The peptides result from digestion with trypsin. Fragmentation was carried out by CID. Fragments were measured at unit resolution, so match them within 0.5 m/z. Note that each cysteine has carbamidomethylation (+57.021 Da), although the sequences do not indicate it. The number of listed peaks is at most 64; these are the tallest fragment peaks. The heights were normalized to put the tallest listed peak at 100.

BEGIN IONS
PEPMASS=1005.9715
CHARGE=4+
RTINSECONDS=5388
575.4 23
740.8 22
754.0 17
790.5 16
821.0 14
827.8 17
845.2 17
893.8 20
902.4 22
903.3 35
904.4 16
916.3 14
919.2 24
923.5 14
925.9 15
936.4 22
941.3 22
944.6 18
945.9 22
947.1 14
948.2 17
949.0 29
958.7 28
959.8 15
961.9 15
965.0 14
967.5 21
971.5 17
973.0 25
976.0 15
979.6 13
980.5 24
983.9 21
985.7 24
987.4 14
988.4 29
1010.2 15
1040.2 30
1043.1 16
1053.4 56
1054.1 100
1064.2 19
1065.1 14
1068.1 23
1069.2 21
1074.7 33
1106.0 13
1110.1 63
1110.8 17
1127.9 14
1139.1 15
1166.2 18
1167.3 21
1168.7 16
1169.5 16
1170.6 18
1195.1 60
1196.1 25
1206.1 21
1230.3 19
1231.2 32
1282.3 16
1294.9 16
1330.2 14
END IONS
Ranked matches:
1) (pyro)-QAIDDDCNQTGQMTAGLLDWPQGTFASQVTLEGDKVK (confidence 90%)
Formula: C171H266N46O62S2; Calculated mass: 4019.8517 Da; Error: +1.3 ppm; Matched intensity: 20%; Cleavages seen: 5 of 36; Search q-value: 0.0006; Precursor neutral mass: 4019.857 Da
Labelled peaks: 1110.1 y20^2+ | 1195.1 y22^2+ | 1053.4 y19^2+ | 903.3 y17^2+ | 988.4 y9 | 958.7 b18^2+ | 971.5 y9-17